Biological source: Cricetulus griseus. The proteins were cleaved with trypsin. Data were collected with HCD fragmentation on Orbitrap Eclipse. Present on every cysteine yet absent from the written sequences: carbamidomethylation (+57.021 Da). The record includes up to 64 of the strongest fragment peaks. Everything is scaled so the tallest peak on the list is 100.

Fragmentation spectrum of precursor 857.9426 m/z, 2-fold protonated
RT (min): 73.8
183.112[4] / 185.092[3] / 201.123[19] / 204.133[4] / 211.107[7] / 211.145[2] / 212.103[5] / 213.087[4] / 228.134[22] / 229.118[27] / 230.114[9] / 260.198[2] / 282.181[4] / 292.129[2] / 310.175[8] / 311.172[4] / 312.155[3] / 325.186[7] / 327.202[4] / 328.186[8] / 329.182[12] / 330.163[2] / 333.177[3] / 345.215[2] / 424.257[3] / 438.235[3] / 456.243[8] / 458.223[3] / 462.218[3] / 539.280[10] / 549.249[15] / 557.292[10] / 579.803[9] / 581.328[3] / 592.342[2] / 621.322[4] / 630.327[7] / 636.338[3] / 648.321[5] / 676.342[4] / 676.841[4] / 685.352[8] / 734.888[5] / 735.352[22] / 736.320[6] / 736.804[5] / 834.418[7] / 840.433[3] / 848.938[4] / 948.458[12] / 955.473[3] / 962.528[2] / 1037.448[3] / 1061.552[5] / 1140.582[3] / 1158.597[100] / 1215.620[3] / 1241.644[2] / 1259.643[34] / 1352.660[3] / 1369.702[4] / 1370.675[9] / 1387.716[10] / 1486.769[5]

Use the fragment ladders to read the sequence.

Precursor m/z 857.9426, charge 2+, neutral mass 1713.871 Da.

y ladder (C-terminus first), start = water + proton (19.018):
y2 204.133: +185.115 = a mass that would fit G + K
y3 333.177: +129.044 = E
y4 462.218: +129.041 = E
y5 549.249: +87.031 = S
y6 648.321: +99.072 = V
y7 735.352: +87.031 = S
y8 834.418: +99.066 = V
y9 948.458: +114.040 = N
y10 1061.552: +113.094 = L/I
y11 1158.597: +97.045 = P
y12 1259.643: +101.046 = T
y13 1387.716: +128.073 = Q
y14 1486.769: +99.053 = V
Delta (MH+ - last y): 228.11 = a mass that would fit D + L/I, or E + V, or M + P

Starting from a proton (1.007), the b series reads from the N-terminus:
b2 229.118: +228.111 = a mass that would fit D + L/I, or E + V, or M + P
b3 328.186: +99.068 = V
b4 456.243: +128.057 = Q
b5 557.292: +101.049 = T

Partial sequence: [gap 228.111]VQTPLNVSVSEE[gap 185.115]. L is written for L/I.

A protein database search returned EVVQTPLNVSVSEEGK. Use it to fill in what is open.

EV weighs 228.111, for the gap of 228.111.
GK weighs 185.116, for the gap of 185.115.
Whole peptide: calculated 1713.878 Da, measured 1713.871.

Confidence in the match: 0.99
Ion assignments: y11 at 1158.597, y12 at 1259.643, b2 at 229.118, int. VQ at 228.134, y7 at 735.352, a2 at 201.123, y5 at 549.249, y9 at 948.458, int. VQT at 329.182, y13 at 1387.716, b5 at 557.292, b5-H2O at 539.280, y11++ at 579.803, int. QT at 230.114, y13-NH3 at 1370.675, y13-H2O++ at 685.352, b3-H2O at 310.175, b3 at 328.186, b4 at 456.243, b2-H2O at 211.107, y8 at 834.418, y12++ at 630.327, int. PLN at 325.186, y14-H2O++ at 734.888, y14 at 1486.769, y6 at 648.321, int. QT-H2O at 212.103, y10 at 1061.552, y2 at 204.133, y13-H2O at 1369.702, int. VVQ at 327.202, prec-H2O++ at 848.938, int. VQT-H2O at 311.172, y12-H2O++ at 621.322, y11-H2O at 1140.582, y3 at 333.177, int. PLNV at 424.257, b4-H2O at 438.235, y4 at 462.218, b6-H2O at 636.338, b9-H2O at 962.528, int. PL at 211.145, y12-H2O at 1241.644